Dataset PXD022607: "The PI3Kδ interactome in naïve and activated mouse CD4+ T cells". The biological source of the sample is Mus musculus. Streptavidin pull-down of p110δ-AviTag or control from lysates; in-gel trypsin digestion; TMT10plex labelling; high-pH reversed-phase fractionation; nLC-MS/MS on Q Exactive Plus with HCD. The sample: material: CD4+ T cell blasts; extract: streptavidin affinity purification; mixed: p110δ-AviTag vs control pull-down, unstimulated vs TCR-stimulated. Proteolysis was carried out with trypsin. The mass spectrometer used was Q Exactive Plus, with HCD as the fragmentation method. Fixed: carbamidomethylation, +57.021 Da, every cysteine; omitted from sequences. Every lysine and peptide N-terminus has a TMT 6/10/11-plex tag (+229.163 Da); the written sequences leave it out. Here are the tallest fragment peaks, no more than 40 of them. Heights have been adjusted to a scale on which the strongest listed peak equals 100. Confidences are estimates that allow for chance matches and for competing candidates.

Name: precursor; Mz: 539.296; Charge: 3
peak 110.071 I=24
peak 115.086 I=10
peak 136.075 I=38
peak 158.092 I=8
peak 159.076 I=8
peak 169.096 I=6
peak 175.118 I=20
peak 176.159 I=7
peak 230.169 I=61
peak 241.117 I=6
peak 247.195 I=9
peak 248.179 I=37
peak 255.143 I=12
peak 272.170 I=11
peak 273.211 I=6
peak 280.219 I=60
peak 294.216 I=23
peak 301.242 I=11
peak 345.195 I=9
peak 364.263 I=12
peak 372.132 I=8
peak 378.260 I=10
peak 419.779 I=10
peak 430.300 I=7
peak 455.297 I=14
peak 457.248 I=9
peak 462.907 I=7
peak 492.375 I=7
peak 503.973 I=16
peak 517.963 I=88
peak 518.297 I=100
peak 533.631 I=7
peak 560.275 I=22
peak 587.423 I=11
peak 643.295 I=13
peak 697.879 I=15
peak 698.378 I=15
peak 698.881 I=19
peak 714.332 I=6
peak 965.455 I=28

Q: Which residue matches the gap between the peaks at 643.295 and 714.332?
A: Here the gap is 71.037, a match for alanine (A) with its residue mass of 71.037.

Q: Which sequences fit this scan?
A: KPAM[Oxidation]APCNPR - 99%

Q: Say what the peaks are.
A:
m/z 518.297: precursor-CH4SO^3+ M+1
m/z 517.963: precursor-CH4SO^3+
m/z 230.169: cleaved tag
m/z 965.455: y9-CH4SO
m/z 294.216: b1^2+
m/z 175.118: y1
m/z 643.295: y5
m/z 255.143: y2-NH3
m/z 272.170: y2
m/z 587.423: b1
m/z 378.260: b3^2+
m/z 158.092: y1-NH3
m/z 714.332: y6

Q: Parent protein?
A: Polypeptide N-acetylgalactosaminyltransferase 6 (Galnt6, Q8C7U7), residues 604 to 613.

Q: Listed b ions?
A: b1 and b3.

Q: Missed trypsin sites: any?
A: Missed sites: 0.

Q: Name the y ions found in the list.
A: y1, y2, y5 and y6.